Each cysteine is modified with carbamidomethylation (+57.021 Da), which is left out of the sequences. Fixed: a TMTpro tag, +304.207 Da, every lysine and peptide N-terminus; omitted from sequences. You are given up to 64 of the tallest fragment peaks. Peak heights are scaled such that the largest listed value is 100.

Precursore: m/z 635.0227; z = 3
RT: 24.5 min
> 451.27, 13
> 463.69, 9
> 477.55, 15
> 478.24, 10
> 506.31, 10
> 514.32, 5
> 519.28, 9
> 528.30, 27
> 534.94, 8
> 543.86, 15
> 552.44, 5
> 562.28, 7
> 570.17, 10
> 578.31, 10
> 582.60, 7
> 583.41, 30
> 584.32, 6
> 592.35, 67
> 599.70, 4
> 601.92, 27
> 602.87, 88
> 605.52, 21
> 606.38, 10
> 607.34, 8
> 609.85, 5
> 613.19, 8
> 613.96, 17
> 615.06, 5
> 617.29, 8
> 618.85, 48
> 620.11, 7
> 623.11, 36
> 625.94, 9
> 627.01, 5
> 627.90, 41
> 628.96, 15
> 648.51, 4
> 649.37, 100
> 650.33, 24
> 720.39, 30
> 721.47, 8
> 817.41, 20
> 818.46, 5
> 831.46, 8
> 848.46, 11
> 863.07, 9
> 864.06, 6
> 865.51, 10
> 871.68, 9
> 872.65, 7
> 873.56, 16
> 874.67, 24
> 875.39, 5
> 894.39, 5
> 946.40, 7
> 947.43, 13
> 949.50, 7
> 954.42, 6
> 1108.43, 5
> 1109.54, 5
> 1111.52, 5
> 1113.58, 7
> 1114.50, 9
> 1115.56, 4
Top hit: TAQPDHTQAPTK [0.99]
Monoisotopic mass: 1902.0456 Da
Organism: Homo sapiens
Neutral mass: 1902.046 Da
Residues the ladder does not order: T1-D5
Peak assignments: 649.37 -> y3, 592.35 -> b8++, 618.85 -> b9-H2O++, 627.90 -> b9++, 720.39 -> y4, 583.41 -> b8-H2O++, 528.30 -> b7++, 650.33 -> y3 iso1, 817.41 -> b5, 543.86 -> y7++, 451.27 -> y1, 848.46 -> y5, 478.24 -> b6++, 519.28 -> b7-H2O++, 534.94 -> y7-H2O++, 721.47 -> y4 iso1, 831.46 -> y5-NH3, 949.50 -> y6, 954.42 -> b6, 552.44 -> y2, 818.46 -> b5 iso1

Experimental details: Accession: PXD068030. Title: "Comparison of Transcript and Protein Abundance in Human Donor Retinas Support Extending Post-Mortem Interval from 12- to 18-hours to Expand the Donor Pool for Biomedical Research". The analysed material came from Homo sapiens. Cleavage enzyme: trypsin. Acquisition details: instrument Orbitrap Eclipse, fragmentation CID. Fragment tolerance: 0.5 m/z.